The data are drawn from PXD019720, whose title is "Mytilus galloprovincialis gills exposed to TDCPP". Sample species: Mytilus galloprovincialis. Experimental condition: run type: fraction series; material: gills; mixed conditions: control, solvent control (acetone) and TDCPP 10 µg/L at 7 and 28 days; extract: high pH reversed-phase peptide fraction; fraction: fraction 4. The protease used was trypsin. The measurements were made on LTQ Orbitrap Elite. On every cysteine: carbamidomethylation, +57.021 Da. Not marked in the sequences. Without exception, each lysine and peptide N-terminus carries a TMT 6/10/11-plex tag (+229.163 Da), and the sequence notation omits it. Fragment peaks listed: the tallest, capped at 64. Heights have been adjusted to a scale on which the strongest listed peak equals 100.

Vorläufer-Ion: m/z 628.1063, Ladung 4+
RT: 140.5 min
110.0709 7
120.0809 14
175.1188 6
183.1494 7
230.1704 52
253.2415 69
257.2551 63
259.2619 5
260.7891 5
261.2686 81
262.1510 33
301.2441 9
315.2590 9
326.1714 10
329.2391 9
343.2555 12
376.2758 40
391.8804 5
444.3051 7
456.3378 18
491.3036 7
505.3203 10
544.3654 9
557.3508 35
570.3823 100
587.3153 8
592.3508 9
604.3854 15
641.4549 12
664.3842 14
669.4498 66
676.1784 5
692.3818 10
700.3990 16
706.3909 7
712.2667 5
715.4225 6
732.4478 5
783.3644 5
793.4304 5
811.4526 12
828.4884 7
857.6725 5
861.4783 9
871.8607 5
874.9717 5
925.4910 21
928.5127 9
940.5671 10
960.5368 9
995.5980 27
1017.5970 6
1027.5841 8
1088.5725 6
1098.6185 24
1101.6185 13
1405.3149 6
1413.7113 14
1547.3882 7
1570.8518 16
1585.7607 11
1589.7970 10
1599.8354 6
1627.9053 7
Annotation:
tag ion 230.1704
a1 315.2590
DPI internal 326.1714
b1 343.2555
y1 376.2758
b2 456.3378
y2 491.3036
b3 570.3823
y3 592.3508
a4 641.4549
b4 669.4498
y4 706.3909
b7 940.5671
y8-NH3 1098.6185
Top candidate: IINVVGDPIDERGPVNTDK
Probability correct: 0.99
PTMs: only the fixed ones
Calculated monoisotopic mass: 2508.3953 Da
Mass error: +0.3 ppm
Matched intensity: 35%
Bond coverage: 9 of 18
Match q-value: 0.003
From protein: ATP synthase subunit beta (MGAL_10B034457, A0A8B6H7T7)
Protein positions: 170-188
Taxon: Mytilus galloprovincialis